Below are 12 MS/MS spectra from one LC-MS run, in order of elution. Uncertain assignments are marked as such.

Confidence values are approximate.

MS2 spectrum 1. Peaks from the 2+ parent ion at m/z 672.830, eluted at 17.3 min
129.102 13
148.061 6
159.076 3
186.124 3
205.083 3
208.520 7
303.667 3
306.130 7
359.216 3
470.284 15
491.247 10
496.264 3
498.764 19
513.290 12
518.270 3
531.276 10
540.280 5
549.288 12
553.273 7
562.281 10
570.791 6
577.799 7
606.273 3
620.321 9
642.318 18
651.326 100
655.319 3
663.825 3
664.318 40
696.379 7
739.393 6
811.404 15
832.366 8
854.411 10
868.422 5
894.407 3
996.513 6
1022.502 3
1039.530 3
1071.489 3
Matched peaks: 664.318 (precursor-17(2+)) | 513.290 (b5) | 491.247 (y5) | 854.411 (b8) | 562.281 (b11-17(2+)) | 832.366 (y8) | 306.130 (y3) | 570.791 (b11(2+)) | 739.393 (b7) | 148.061 (y1) | 663.825 (precursor-18(2+)) | 205.083 (y2) | 1022.502 (b10-17) | 496.264 (b5-17) | 1039.530 (b10) | 606.273 (y6) | 894.407 (b9-17)
Leading candidate: RGAGK[+43.0058]PEDGKTGE (moderate, 70%); or [+43.0058]-RGAGKPEDGKTGE (very weak, 20%)

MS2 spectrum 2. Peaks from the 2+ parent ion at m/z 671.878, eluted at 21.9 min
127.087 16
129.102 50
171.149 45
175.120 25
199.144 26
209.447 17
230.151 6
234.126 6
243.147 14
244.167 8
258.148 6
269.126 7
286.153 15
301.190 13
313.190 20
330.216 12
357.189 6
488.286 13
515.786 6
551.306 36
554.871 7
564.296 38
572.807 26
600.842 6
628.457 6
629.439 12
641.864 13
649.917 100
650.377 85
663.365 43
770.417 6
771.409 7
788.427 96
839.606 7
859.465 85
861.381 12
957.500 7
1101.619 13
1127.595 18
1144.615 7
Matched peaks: 788.427 (y7) | 859.465 (y8) | 171.149 (a2) | 663.365 (precursor-17(2+)) | 564.296 (y10-17(2+)) | 572.807 (y10(2+)) | 199.144 (b2) | 175.120 (y1) | 313.190 (b3) | 1127.595 (y10-17) | 286.153 (internal-NK[+43.0058]) | 243.147 (internal-K[+43.0058]A) | 488.286 (y4) | 771.409 (y7-17) | 1144.615 (y10) | 770.417 (y7-18) | 515.786 (y9(2+)) | 357.189 (internal-NK[+43.0058]A) | 258.148 (internal-KE) | 230.151 (internal-KE-28)
Leading candidate: VVNK[+43.0058]ADGKEIAR (weak, 45%); or VVNK[+43.0058]ADGKELAR (weak, 45%)

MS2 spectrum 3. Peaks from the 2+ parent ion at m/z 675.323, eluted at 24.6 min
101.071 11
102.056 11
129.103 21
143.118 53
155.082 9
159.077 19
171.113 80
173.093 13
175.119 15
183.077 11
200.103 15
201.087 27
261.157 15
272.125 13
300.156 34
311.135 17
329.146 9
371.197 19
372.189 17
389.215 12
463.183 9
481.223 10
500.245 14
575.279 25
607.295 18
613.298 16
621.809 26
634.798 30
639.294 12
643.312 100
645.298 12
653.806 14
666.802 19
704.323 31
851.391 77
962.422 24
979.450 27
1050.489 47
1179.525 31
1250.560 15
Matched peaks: 171.113 (b2) | 851.391 (y6) | 143.118 (a2) | 1050.489 (y8) | 300.156 (b3) | 704.323 (y5) | 1179.525 (y9) | 201.087 (internal-AE) | 979.450 (y7) | 575.279 (y4) | 962.422 (y7-17) | 129.103 (y1-18) | 371.197 (b4) | 666.802 (precursor-17(2+)) | 311.135 (internal-EAQ-18) | 372.189 (y3-17) | 1250.560 (y10) | 261.157 (y2) | 200.103 (internal-AQ) | 272.125 (internal-AEA) | 173.093 (internal-AE-28) | 389.215 (y3) | 183.077 (internal-AE-18) | 101.071 (imm. Q) | 102.056 (imm. E) | 481.223 (y7-18(2+)) | 463.183 (internal-FEE[+57.0215]) | 329.146 (internal-EAQ)
Leading candidate: VAEAQFEE[+57.0215]QNK (moderate, 65%); or VAEAQFE[+57.0215]EQNK (very weak, 5%)

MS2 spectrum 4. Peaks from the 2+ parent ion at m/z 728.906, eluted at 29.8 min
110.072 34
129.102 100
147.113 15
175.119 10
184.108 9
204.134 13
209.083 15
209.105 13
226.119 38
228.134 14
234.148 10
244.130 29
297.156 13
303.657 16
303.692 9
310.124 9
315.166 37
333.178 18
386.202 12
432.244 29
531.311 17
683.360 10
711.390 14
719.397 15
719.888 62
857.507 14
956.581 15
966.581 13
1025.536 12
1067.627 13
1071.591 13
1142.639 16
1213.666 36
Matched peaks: 129.102 (y1-18) | 719.888 (precursor-18(2+)) | 226.119 (b2-18) | 315.166 (b3) | 1213.666 (y11) | 244.130 (b2) | 432.244 (y3) | 333.178 (y2) | 531.311 (y4) | 1142.639 (y10) | 956.581 (y8) | 147.113 (y1) | 857.507 (y7) | 228.134 (internal-VQ) | 297.156 (b3-18) | 1071.591 (y9) | 386.202 (b4)
Leading candidate: DKAADVQVVVVE[+57.0215]K (moderate, 75%)

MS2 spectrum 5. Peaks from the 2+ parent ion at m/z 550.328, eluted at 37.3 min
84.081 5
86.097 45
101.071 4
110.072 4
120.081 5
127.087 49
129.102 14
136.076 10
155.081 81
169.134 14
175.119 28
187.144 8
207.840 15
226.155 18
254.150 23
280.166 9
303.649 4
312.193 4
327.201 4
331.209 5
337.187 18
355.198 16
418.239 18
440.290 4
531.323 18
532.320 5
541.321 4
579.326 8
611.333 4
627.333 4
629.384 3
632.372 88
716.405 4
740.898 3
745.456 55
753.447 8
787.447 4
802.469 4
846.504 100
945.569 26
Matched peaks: 846.504 (y8) | 632.372 (y6) | 155.081 (b2) | 745.456 (y7) | 127.087 (a2) | 86.097 (imm. L/I) | 945.569 (y9) | 254.150 (b3) | 226.155 (a3) | 418.239 (y4) | 531.323 (y5) | 337.187 (b4-18) | 355.198 (b4) | 327.201 (a4) | 541.321 (precursor-18(2+))
Leading candidate: GPVTITITGAR[+14.0157] (very weak, 30%)

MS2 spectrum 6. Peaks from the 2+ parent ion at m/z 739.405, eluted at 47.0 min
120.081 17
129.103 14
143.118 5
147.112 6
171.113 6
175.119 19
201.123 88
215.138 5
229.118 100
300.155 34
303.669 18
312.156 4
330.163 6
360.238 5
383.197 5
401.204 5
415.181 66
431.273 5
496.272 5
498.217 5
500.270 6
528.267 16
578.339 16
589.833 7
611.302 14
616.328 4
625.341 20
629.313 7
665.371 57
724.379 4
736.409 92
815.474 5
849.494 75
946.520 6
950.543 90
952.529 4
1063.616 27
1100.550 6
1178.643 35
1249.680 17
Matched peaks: no assignments
Leading candidate: unidentified

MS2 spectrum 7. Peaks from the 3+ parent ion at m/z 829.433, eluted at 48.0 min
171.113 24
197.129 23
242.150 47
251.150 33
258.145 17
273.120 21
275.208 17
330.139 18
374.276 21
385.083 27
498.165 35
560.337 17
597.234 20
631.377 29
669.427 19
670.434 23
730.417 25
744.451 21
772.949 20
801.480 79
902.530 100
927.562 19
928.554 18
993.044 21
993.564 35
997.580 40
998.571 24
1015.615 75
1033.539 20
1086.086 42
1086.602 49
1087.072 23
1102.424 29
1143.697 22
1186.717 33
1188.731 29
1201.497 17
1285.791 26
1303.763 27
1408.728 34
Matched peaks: 902.530 (y9) | 801.480 (y8) | 1015.615 (y10) | 242.150 (internal-GLA) | 1186.717 (y11) | 1102.424 (b11) | 631.377 (y6) | 1285.791 (y12) | 998.571 (y10-17) | 171.113 (internal-GL) | 273.120 (b3) | 744.451 (y7) | 374.276 (y3) | 330.139 (b4) | 1201.497 (b12) | 560.337 (y5) | 275.208 (y2)
Leading candidate: SGQGEGDDEQVVVK[+43.0058]LTGLAADVKK (strong, 90%)
Intensity explained: 49%
Cleavages seen: 13 of 23

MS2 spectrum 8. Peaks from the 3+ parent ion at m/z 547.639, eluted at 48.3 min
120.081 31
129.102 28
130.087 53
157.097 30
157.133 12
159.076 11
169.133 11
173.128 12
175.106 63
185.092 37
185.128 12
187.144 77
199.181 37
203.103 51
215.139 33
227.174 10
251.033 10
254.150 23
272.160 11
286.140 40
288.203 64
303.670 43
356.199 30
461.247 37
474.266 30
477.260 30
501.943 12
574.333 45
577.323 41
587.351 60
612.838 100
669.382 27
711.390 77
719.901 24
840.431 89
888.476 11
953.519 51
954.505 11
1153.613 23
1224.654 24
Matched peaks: 612.838 (y11(2+)) | 840.431 (y7) | 711.390 (y6) | 187.144 (internal-TI-28) | 175.106 (a2) | 203.103 (b2) | 953.519 (y8) | 574.333 (y5) | 577.323 (y10(2+)) | 286.140 (b3-18) | 199.181 (internal-LL-28) | 185.092 (b2-18) | 215.139 (internal-TI) | 477.260 (y8(2+)) | 356.199 (y6(2+)) | 669.382 (y12(2+)) | 719.901 (y13(2+)) | 1224.654 (y11) | 254.150 (internal-IAS-18) | 1153.613 (y10) | 157.133 (internal-IA-28) | 185.128 (internal-IA) | 159.076 (internal-AS) | 272.160 (internal-IAS) | 227.174 (internal-LL)
Leading candidate: TTTIASLLEHVNATR[+14.0157] (very weak, 35%)

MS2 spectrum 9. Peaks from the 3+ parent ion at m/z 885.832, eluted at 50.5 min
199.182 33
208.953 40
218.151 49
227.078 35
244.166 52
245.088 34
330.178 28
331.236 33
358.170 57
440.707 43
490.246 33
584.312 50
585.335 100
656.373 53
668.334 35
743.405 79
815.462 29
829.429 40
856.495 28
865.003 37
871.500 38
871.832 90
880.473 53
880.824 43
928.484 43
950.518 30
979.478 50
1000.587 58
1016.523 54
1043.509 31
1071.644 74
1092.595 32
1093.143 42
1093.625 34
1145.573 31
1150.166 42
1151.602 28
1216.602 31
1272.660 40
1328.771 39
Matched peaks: no assignments
Leading candidate: unassigned

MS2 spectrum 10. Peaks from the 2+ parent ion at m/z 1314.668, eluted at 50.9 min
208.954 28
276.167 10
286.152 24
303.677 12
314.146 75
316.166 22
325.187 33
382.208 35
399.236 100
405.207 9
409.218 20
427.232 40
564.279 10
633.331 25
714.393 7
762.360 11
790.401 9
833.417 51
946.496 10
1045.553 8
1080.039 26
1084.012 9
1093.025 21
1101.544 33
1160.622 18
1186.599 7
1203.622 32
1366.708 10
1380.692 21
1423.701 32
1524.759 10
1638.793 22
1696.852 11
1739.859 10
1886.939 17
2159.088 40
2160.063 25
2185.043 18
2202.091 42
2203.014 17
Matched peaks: 399.236 (a6) | 314.146 (b5) | 833.417 (y7) | 2202.091 (y20) | 427.232 (b6) | 1101.544 (y20(2+)) | 1203.622 (y11) | 1423.701 (y13) | 633.331 (y5) | 286.152 (a5) | 1638.793 (y15) | 316.166 (internal-PAF) | 1093.025 (y20-17(2+)) | 409.218 (b6-18) | 2185.043 (y20-17) | 1886.939 (y17) | 762.360 (y6) | 1524.759 (y14) | 946.496 (y8) | 564.279 (internal-PAFFT) | 1366.708 (y12) | 1739.859 (y16) | 276.167 (y2) | 405.207 (y3) | 1045.553 (y9) | 1186.599 (y22(2+))
Leading candidate: AGGAGIPAFFTNTGYGTVIAEGK[+43.0058]ETR (moderate, 80%)

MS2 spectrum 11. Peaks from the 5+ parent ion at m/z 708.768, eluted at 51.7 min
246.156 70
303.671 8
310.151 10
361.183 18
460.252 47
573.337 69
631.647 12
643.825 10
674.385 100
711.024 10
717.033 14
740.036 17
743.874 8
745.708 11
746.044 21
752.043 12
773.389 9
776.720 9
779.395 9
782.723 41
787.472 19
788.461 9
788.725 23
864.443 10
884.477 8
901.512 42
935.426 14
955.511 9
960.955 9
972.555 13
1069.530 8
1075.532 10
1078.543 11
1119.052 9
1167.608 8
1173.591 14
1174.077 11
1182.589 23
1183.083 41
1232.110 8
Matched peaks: no assignments
Leading candidate: not identified

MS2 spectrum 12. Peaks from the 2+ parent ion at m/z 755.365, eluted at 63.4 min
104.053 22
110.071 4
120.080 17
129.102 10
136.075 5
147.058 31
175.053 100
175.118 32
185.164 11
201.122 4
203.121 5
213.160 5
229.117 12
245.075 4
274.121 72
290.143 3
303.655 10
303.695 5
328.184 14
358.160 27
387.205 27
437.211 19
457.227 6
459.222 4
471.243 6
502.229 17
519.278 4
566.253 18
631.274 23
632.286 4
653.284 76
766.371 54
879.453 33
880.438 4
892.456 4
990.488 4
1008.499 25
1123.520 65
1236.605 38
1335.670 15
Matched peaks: 175.053 (b1) | 653.284 (y5) | 274.121 (b2) | 1123.520 (y9) | 766.371 (y6) | 1236.605 (y10) | 879.453 (y7) | 175.118 (y1) | 147.058 (a1) | 358.160 (internal-LDE) | 387.205 (b3) | 1008.499 (y8) | 631.274 (b5) | 104.053 (imm. M) | 437.211 (y3) | 566.253 (y4) | 502.229 (b4) | 120.080 (imm. F) | 1335.670 (y11) | 328.184 (internal-VLD) | 229.117 (internal-LD) | 185.164 (internal-VL-28) | 471.243 (internal-LDEL) | 457.227 (internal-VLDE) | 213.160 (internal-VL) | 990.488 (y8-18) | 201.122 (internal-IS) | 245.075 (internal-DE) | 290.143 (y2)
Leading candidate: [+43.0058]-MVLDELISEFDR (strong, 90%)
Intensity explained: 93%
Cleavages seen: 11 of 11

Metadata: The material is from Burkholderia sp. H5.7(2011). Sample conditions: strain: SRS-46; genome: SAMN08567954; material: cells; treatment: uranyl nitrate; dose: 1000 µM uranium; time: 1 day; medium: 4 M medium with 0.04% yeast extract. Digestion was done with trypsin. Acquisition instrument: Q Exactive.